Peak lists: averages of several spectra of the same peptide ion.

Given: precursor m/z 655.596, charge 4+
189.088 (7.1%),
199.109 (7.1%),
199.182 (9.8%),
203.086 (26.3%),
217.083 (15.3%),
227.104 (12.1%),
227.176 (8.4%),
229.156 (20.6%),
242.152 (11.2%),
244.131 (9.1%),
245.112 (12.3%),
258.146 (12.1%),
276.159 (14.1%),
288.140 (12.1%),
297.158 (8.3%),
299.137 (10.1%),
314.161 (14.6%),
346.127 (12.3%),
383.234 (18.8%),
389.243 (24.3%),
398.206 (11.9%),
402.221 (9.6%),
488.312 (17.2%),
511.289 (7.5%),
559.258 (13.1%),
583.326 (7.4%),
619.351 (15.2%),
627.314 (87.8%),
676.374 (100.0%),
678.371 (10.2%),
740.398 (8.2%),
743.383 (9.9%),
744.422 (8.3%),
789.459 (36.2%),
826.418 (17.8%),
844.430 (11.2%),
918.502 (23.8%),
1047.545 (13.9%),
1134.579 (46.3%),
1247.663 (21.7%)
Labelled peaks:
| m/z | ion |
|---|---|
| 189.088 | internal SE-CO |
| 203.086 | b2 |
| 217.083 | internal SE |
| 242.152 | internal LQ |
| 258.146 | y2-H2O |
| 276.159 | y2 |
| 288.140 | internal GMV |
| 346.127 | internal SEE |
| 389.243 | y3 |
| 488.312 | y4 |
| 559.258 | b5 |
| 619.351 | y5 |
| 676.374 | y6 |
| 743.383 | b7 |
| 789.459 | y7 |
| 826.418 | b8-H2O |
| 844.430 | b8 |
| 918.502 | y8 |
| 1047.545 | y9 |
| 1134.579 | y10 |
| 1247.663 | y11 |
Putative IDs:
1) AMLQDIATLTGGTVISEEIGMVLEK (confidence 99%)
Mods: none | Intensity explained: 62% | Order taken from the database: A1-M2, L3-D5, I6-A7, L9-V14, E24-K25

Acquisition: The sample analysed here came from Escherichia coli. The spectra were recorded with HCD fragmentation.